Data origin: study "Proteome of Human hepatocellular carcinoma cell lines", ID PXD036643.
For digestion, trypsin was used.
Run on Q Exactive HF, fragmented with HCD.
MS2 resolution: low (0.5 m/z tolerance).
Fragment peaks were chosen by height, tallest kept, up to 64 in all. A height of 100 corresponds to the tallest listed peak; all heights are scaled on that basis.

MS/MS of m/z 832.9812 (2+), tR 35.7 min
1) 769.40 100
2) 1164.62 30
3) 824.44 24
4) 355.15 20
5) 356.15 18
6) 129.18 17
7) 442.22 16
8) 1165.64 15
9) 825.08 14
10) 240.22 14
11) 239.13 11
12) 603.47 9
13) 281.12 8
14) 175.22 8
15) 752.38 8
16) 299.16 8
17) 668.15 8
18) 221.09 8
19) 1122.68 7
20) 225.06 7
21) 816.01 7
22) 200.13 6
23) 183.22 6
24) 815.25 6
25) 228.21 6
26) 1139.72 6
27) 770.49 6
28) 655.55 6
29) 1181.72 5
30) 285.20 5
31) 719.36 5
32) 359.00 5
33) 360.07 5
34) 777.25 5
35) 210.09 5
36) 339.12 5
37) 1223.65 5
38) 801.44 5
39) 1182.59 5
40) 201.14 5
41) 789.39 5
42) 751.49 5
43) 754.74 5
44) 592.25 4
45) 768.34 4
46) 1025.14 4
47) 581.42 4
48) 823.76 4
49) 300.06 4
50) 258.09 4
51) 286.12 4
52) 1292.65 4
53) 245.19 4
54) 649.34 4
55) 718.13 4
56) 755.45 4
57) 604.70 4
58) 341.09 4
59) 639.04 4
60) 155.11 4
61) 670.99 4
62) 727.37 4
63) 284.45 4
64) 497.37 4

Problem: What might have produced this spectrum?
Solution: QVQKPFLRPELGPR (near certain)

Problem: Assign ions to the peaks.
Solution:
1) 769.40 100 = y13 2+
2) 1164.62 30 = y10-NH3
3) 824.44 24 = unknown
4) 355.15 20 = unknown
5) 356.15 18 = unknown
6) 129.18 17 = unknown
7) 442.22 16 = y4
8) 1165.64 15 = y10-NH3 13C
9) 825.08 14 = unknown
10) 240.22 14 = unknown
11) 239.13 11 = unknown
12) 603.47 9 = b10-H2O 2+
13) 281.12 8 = unknown
14) 175.22 8 = y1
15) 752.38 8 = unknown
16) 299.16 8 = unknown
17) 668.15 8 = y6
18) 221.09 8 = unknown
19) 1122.68 7 = unknown
20) 225.06 7 = unknown
21) 816.01 7 = unknown
22) 200.13 6 = a2
23) 183.22 6 = unknown
24) 815.25 6 = unknown
25) 228.21 6 = b2
26) 1139.72 6 = unknown
27) 770.49 6 = unknown
28) 655.55 6 = y11 2+
29) 1181.72 5 = y10
30) 285.20 5 = unknown
31) 719.36 5 = y12 2+
32) 359.00 5 = unknown
33) 360.07 5 = unknown
34) 777.25 5 = unknown
35) 210.09 5 = b2-H2O
36) 339.12 5 = b3-NH3
37) 1223.65 5 = b10
38) 801.44 5 = unknown
39) 1182.59 5 = y10 13C
40) 201.14 5 = unknown
41) 789.39 5 = unknown
42) 751.49 5 = unknown
43) 754.74 5 = unknown
44) 592.25 4 = unknown
45) 768.34 4 = unknown
46) 1025.14 4 = unknown
47) 581.42 4 = b5
48) 823.76 4 = unknown
49) 300.06 4 = unknown
50) 258.09 4 = unknown
51) 286.12 4 = unknown
52) 1292.65 4 = y11-NH3
53) 245.19 4 = unknown
54) 649.34 4 = unknown
55) 718.13 4 = unknown
56) 755.45 4 = unknown
57) 604.70 4 = unknown
58) 341.09 4 = unknown
59) 639.04 4 = unknown
60) 155.11 4 = unknown
61) 670.99 4 = unknown
62) 727.37 4 = unknown
63) 284.45 4 = unknown
64) 497.37 4 = unknown

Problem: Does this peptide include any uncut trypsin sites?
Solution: No, none.